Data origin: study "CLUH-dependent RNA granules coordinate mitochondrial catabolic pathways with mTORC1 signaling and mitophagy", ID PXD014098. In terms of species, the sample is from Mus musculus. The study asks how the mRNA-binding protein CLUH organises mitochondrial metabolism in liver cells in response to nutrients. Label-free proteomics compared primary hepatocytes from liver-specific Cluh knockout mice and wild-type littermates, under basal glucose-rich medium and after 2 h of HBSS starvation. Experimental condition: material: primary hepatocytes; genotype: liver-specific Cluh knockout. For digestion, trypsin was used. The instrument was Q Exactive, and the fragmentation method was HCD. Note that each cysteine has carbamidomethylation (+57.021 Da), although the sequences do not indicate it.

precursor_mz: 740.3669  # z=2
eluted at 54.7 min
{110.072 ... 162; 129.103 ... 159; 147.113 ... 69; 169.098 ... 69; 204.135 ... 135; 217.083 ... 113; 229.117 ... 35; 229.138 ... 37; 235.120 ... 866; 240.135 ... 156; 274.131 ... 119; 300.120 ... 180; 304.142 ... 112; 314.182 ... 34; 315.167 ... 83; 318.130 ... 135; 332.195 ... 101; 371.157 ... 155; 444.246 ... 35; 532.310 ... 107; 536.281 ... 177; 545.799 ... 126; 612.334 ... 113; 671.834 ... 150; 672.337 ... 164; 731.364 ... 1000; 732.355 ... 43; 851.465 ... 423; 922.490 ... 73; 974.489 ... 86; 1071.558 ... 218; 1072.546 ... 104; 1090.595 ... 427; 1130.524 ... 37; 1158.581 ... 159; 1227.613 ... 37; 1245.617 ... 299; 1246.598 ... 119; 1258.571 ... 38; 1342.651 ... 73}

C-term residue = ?
It is lysine (K).

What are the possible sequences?
* HPSSPPMVDTVQGK	0.99

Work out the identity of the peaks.
147.113 [y1 +K] | 204.135 [y2 +G] | 332.195 [y3 +Q] | 532.310 [y5 +TV] | 974.489 [y9] | 1071.558 [y10 +P] | 536.281 [y10++] | 1158.581 [y11 +S] | 1245.617 [y12 +S] | 1342.651 [y13 +P] | 671.834 [y13++] | 235.120 [b2 +HP] | 129.103 [y1-H2O] | 314.182 [y3-H2O] | 315.167 [y3-NH3] | 1227.613 [y12-H2O] | 304.142 [b3-H2O] | 1130.524 [b11-H2O] | 1258.571 [b12-H2O] | 731.364 [precursor-H2O++] | 217.083 [DT internal] | 110.072 [immonium H] | 672.337 [y13++ 13C]

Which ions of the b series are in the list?
b2.

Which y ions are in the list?
y1, y2, y3, y5, y9, y10, y11, y12 and y13.